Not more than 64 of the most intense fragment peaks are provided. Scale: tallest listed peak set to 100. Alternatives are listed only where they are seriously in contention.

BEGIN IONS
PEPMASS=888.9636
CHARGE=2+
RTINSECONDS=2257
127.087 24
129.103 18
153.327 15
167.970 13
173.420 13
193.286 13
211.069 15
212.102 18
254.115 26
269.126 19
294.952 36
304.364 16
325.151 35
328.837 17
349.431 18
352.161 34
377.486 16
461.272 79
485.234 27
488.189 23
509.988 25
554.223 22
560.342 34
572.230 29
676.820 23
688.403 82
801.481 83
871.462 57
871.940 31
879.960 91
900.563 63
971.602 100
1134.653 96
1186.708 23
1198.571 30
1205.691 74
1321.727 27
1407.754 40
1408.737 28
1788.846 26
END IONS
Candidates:
1) GPGGTSDAYAVIQVGKEK, 99%
Chemical formula: C77H125N21O27 | Monoisotopic mass: 1775.9054 Da | Precursor mass error: +4.1 ppm | Matched intensity: 62% | Backbone bonds with an ion: 11 of 17 | Protein's organism: Homo sapiens | Measured neutral mass: 1775.913 Da | Stretches of unproven order: G1-G3, S6-D7, G15-K18
Fragment ions: y(4) = 461.27; y(5) = 560.34; y(6) = 688.40; y(7) = 801.48; y(8) = 900.56; y(9) = 971.60; y(10) = 1134.65; y(11) = 1205.69; y(13) = 1407.75; b(3) = 212.10; b(4) = 269.13; b(7) = 572.23; y(1)-H2O = 129.10; b(5)-H2O = 352.16; b(7)-H2O = 554.22; a(2) = 127.09; precursor-H2O(2+) = 879.96

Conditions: This one is from Homo sapiens. Protein cleavage by trypsin. The spectra were recorded with HCD fragmentation.